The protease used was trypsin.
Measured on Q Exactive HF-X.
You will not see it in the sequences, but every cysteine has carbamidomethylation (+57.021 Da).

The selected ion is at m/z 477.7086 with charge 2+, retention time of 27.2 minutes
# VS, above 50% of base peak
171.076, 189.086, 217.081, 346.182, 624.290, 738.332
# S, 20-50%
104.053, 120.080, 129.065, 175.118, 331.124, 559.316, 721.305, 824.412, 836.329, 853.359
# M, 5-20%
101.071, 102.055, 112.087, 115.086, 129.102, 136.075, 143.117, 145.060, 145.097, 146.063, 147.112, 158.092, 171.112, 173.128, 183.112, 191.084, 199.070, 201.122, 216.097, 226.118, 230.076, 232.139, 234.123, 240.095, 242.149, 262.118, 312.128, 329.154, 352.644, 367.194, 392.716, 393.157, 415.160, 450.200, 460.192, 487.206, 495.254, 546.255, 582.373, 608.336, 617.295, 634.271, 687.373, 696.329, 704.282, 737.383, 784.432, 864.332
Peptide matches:
#1 TDNFMNGR (confident)
Modifications: none
Calculated mass: 953.4025 Da
Share of listed intensity explained: 57%
Bond coverage: 6 of 7
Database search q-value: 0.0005
Neutral mass: 953.403 Da
Interpreted peaks:
imm M: 104.05
imm R-NH3: 112.09
imm F: 120.08
y1-NH3: 158.09
y1: 175.12
a2: 189.09
b2-H2O: 199.07
b2: 217.08
int. DN: 230.08
y2: 232.14
int. NF-CO: 234.12
int. NF: 262.12
y3-NH3: 329.15
b3: 331.12
y3: 346.18
int. NFM: 393.16
y4-NH3: 460.19
y5: 624.29
y6-NH3: 721.31
y6: 738.33
y7-NH3: 836.33
y7: 853.36
Probably mixed in: MSELQYGK, charge 2, m/z 478.23; its peaks: y1 147.11, y3 367.19, y4 495.25, y5 608.34, y6 737.38, y7 824.41